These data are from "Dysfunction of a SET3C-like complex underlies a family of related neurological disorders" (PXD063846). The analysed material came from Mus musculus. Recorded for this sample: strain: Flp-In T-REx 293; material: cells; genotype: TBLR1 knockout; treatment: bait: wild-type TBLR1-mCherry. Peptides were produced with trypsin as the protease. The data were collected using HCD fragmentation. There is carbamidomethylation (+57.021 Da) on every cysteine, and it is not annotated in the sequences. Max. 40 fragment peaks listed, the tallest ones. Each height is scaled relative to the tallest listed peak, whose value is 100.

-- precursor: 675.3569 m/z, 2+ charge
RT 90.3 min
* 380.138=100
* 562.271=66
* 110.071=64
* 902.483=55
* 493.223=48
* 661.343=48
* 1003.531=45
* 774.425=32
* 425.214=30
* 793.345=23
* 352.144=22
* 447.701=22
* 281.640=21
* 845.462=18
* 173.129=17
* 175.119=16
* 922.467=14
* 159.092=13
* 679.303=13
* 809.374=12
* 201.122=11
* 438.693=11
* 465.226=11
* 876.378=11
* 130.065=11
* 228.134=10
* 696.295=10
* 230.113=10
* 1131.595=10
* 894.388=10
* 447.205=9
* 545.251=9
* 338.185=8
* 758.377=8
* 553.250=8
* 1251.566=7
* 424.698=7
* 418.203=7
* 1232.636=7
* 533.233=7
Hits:
- SIVQIIYDENR	0.45
- SLVQIIYDENR	0.45
The I/L forms fit the peaks equally well.
Measured neutral mass: 1348.699 Da
Ion assignments, assuming the first: 173.129 [a2], 175.119 [y1], 922.467 [y7], 809.374 [y6], 201.122 [b2], 696.295 [y5], 1131.595 [y9-H2O], 418.203 [y3], 533.233 [y4]